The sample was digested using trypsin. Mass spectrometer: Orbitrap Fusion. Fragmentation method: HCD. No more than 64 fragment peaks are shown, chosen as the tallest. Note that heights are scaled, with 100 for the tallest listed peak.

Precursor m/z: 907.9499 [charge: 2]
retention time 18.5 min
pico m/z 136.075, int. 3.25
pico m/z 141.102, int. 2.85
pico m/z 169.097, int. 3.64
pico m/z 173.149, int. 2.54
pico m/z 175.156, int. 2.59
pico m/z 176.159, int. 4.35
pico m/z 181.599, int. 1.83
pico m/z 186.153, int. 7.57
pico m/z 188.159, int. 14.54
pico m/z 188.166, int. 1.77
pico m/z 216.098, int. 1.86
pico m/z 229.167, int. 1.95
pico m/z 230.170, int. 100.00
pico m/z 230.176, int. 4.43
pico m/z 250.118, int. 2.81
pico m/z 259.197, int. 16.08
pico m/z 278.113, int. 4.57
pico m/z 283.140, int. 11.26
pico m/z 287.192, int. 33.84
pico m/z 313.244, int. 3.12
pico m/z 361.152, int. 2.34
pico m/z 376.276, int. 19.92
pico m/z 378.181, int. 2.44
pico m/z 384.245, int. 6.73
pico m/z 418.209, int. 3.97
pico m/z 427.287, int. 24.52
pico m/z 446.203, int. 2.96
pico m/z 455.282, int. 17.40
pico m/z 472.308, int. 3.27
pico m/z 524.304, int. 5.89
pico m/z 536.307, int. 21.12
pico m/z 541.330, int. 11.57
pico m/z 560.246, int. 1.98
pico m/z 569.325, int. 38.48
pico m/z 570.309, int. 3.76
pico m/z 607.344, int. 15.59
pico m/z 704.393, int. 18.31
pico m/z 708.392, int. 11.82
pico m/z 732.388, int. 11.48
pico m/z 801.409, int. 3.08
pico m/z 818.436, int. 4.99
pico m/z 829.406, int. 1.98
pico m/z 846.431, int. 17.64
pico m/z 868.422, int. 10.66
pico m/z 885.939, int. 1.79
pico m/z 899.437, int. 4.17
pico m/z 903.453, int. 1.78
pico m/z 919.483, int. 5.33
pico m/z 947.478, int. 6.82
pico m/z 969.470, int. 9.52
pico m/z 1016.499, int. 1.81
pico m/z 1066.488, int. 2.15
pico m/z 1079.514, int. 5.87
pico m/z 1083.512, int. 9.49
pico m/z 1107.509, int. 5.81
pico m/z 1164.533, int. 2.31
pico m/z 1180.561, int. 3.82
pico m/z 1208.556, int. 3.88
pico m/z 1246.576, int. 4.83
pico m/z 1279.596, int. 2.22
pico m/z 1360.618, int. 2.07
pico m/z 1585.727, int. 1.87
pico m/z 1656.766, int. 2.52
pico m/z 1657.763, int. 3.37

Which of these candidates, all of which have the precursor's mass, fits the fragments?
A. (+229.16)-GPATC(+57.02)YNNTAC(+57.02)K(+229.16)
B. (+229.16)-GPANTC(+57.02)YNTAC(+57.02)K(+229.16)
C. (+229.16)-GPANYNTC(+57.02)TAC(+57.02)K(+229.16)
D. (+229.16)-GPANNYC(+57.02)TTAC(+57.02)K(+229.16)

C, that is, (+229.16)-GPANYNTC(+57.02)TAC(+57.02)K(+229.16). How many b and y ions match? 11 for A, 13 for B, 19 for C and 15 for D.

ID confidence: 0.99
Matched peaks: 136.075: Y immonium, 141.102: internal PA-CO, 169.097: internal PA, 216.098: internal NT, 230.170: whole tag, 250.118: internal NY-CO, 259.197: a1, 278.113: internal NY, 283.140: internal PAN, 287.192: b1, 376.276: y1, 384.245: b2, 427.287: a3, 446.203: internal PANY, 455.282: b3, 536.307: y2, 541.330: a4, 560.246: internal PANYN, 569.325: b4, 607.344: y3, 704.393: a5, 708.392: y4, 732.388: b5, 818.436: a6, 829.406: b6-NH3, 846.431: b6, 868.422: y5, 899.437: p-NH3^2, 919.483: a7, 947.478: b7, 969.470: y6, 1066.488: y7-NH3, 1079.514: a8, 1083.512: y7, 1107.509: b8, 1180.561: a9, 1208.556: b9, 1246.576: y8, 1279.596: b10, 1360.618: y9